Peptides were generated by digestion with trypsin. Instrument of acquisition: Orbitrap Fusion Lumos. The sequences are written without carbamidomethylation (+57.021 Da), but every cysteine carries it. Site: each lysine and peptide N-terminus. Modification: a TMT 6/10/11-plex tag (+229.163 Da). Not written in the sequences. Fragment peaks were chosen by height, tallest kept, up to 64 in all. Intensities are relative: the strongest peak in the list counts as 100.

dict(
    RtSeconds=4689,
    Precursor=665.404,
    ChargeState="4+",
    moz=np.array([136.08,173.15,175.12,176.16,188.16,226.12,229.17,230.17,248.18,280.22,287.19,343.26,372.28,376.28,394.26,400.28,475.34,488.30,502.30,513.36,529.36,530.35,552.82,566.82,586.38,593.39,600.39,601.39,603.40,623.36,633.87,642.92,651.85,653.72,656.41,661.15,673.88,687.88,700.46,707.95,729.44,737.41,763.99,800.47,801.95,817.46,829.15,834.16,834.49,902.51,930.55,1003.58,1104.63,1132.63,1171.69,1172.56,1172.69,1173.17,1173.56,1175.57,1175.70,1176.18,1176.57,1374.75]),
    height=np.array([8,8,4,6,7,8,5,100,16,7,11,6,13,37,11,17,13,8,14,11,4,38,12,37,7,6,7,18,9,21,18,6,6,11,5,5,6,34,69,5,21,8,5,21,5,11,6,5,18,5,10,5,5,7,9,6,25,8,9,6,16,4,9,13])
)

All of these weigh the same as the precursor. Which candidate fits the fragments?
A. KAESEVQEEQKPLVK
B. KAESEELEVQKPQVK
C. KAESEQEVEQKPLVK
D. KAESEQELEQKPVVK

Choice B (KAESEELEVQKPQVK).

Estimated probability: 99%
Matched peaks: {"230.17": "whole tag", "700.46": "y4", "566.82": "b6 2+", "376.28": "y1", "687.88": "b8 2+", "623.36": "b7 2+", "502.30": "b5 2+", "475.34": "y2", "1374.75": "b8", "653.72": "b11 3+", "394.26": "b3 2+", "603.40": "y3", "737.41": "b9 2+", "586.38": "y3-NH3", "1132.63": "b6", "593.39": "y6 2+", "642.92": "y7 2+", "661.15": "precursor-NH3 4+", "1003.58": "b5", "763.99": "y9 2+", "1104.63": "a6", "529.36": "y5 2+"}